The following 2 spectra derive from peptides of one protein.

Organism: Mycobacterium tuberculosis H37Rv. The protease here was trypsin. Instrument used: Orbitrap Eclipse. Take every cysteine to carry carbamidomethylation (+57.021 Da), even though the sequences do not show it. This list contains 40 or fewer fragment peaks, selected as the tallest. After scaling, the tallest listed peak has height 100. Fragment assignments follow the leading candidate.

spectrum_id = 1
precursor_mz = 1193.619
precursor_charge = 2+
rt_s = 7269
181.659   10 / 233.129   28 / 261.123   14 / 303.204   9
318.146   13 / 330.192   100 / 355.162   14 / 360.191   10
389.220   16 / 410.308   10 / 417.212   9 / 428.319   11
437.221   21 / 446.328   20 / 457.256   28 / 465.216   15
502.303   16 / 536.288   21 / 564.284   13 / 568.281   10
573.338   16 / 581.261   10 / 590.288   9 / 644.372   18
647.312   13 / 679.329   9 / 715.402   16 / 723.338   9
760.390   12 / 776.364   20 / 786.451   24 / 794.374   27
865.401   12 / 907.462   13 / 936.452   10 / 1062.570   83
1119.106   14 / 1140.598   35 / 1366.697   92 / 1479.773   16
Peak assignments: int(PY-28) 233.129; int(PY) 261.123; y3 303.204; int(GPY) 318.146; int(PAAD) 355.162; int(PYV) 360.191; int(GPYV) 417.212; a4 437.221; b4 465.216; y5 502.303; a5 536.288; b5 564.284; y6 573.338; int(PEPAAD) 581.261; int(PYVTE) 590.288; y7 644.372; b6-18 647.312; y8 715.402; b7-18 776.364; y9 786.451; b7 794.374; b8 907.462; y13 1140.598; y15 1366.697; y16 1479.773
Peptide call: FGPYVTEILPEPAADAAAAAQGVK [very strong]

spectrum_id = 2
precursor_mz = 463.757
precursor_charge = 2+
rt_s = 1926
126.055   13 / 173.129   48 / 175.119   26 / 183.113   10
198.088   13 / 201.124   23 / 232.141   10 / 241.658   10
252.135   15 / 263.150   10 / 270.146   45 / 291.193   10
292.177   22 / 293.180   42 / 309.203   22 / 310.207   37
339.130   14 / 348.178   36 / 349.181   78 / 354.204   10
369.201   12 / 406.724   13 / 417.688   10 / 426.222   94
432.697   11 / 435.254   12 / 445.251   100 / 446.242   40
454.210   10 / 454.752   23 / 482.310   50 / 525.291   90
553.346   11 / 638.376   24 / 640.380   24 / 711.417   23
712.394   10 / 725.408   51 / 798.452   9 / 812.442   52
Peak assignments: y1 175.119; b2-18 198.088; y4(2+) 241.658; parent-18(2+) 454.752; y4 482.310; y5 553.346; y6 640.380; y7 711.417; y8 798.452
Peptide call: QSASAPPLR [very strong]
Looks chimeric with: LSSLVGHGR (2+, m/z 463.26): b2 201.124; y2 232.141; y3 369.201; y4 426.222; y5 525.291; y6 638.376; y7 725.408; y8 812.442

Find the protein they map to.
DNA topoisomerase 1 (topA, P9WG49).

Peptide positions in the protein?
FGPYVTEILPEPAADAAAAAQGVK (728-751), QSASAPPLR (847-855).

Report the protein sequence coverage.
The coverage comes to 33 of 934 residues, or 4%.